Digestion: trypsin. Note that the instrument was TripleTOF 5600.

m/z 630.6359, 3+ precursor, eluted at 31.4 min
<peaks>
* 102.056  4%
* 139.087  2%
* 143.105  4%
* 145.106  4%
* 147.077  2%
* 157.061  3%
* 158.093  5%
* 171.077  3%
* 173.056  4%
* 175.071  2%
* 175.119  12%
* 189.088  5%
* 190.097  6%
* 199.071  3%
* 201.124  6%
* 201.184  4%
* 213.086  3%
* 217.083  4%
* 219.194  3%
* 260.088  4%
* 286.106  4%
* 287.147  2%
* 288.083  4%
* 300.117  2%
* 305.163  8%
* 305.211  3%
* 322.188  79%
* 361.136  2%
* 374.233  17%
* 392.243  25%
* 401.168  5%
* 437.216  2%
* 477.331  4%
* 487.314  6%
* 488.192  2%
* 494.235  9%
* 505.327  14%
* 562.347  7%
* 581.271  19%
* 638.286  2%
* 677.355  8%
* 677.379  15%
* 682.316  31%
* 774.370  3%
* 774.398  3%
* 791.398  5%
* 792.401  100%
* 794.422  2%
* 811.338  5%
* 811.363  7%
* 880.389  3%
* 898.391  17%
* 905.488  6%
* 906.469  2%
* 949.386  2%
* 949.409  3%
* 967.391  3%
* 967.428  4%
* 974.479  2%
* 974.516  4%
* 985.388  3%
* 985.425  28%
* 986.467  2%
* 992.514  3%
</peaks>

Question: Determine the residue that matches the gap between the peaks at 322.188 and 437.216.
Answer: The match is aspartate (D): gap 115.028, residue mass 115.027.

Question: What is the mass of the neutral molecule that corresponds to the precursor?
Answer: Using (m/z − 1.00728) × 3, the mass is 1888.886 Da.

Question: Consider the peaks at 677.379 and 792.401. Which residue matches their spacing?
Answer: The gap is 115.022, which matches aspartate (D), residue mass 115.027.

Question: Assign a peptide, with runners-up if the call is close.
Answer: (+304.21)-SLGDDISSETSGDFR
Match probability: 99%

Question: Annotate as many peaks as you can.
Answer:
mz,ion
102.056,imm E
147.077,internal SS-CO
157.061,internal SS-H2O
158.093,y1-NH3
171.077,internal TS-H2O
173.056,internal GD
175.071,internal SS
175.119,y1
189.088,internal TS
199.071,internal SE-H2O
201.124,internal IS
217.083,internal SE
260.088,internal SGD
288.083,internal GDD
305.163,y2-NH3
305.211,cleaved tag
322.188,y2
361.136,internal TSGD
392.243,b1
401.168,internal LGDD
437.216,y3
477.331,a2
487.314,b2-H2O
494.235,y4
505.327,b2
562.347,b3
581.271,y5
677.379,b4
682.316,y6
774.398,b5-H2O
792.401,b5
811.363,y7
880.389,y8-H2O
898.391,y8
905.488,b6
967.428,y9-H2O
974.516,b7-H2O
985.425,y9
992.514,b7

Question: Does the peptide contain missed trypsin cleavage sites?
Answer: None present.